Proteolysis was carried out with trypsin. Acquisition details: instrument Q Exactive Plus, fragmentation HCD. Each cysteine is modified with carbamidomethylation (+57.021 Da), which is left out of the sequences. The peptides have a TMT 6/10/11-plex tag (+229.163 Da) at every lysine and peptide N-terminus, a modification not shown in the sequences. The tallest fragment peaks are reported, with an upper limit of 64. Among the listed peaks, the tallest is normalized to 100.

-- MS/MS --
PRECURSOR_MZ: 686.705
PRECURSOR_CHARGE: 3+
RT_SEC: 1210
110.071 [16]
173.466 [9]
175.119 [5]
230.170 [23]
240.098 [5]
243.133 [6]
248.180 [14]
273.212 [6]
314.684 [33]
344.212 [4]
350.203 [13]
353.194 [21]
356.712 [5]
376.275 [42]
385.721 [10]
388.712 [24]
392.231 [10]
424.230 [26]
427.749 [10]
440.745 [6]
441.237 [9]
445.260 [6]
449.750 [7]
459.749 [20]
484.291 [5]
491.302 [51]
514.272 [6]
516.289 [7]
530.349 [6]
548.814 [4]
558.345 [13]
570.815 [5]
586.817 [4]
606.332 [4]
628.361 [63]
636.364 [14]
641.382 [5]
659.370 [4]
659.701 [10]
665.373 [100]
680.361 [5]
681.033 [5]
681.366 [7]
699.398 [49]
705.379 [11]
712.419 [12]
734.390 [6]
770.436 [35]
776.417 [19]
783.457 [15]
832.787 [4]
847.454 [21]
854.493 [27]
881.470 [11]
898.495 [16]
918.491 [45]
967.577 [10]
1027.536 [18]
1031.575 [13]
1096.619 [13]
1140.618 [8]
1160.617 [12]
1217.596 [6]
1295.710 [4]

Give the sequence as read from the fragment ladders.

Since the precursor at m/z 686.705 has charge 3+, its neutral mass is 2057.093 Da.

y ladder, starting at 19.018 for water plus a proton, read from the C-terminus:
y1 376.275: +357.257 = K(+229.16)
y2 491.302: +115.027 = D
y3 628.361: +137.059 = H
y4 699.398: +71.037 = A
y5 770.436: +71.038 = A
y6 898.495: +128.059 = Q
y7 1027.536: +129.041 = E
y8 1140.618: +113.082 = L/I
From: last y ion; to: whole peptide (MH+); difference: 917.48 = a gap (residues unknown)

b series, read from the N-terminus, starting from a proton (1.007):
b1 344.212: +343.205 = N with the terminal +229.16
b2 445.260: +101.048 = T
b3 558.345: +113.085 = L/I
b4 705.379: +147.034 = M(+15.99)
b5 776.417: +71.038 = A
b6 847.454: +71.037 = A
b7 918.491: +71.037 = A
b8 1031.575: +113.084 = L/I
b9 1160.617: +129.042 = E

The assignment is NTLM[+15.9949]AAALEQAAHDK, and calculation gives its mass as 2057.098 Da. Note that the steps do not separate L from I.

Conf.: very high
Peak annotations: 376.275: y1, 491.302: y2, 628.361: y3, 314.684: y3^2, 699.398: y4, 350.203: y4^2, 770.436: y5, 385.721: y5^2, 898.495: y6, 449.750: y6^2, 1027.536: y7, 514.272: y7^2, 1140.618: y8, 570.815: y8^2, 606.332: y9^2, 344.212: b1, 445.260: b2, 558.345: b3, 705.379: b4, 776.417: b5, 847.454: b6, 918.491: b7, 1031.575: b8, 1160.617: b9, 881.470: y6-NH3, 440.745: y6-H2O^2, 441.237: y6-NH3^2, 641.382: b4-CH4SO, 712.419: b5-CH4SO, 783.457: b6-CH4SO, 854.493: b7-CH4SO, 967.577: b8-CH4SO, 1096.619: b9-CH4SO, 1295.710: b11-CH4SO, 530.349: a3, 665.373: precursor-CH4SO^3, 681.033: precursor-NH3^3, 243.133: int. LE, 110.071: Imm-H, 230.170: intact tag, 681.366: precursor-NH3^3 13C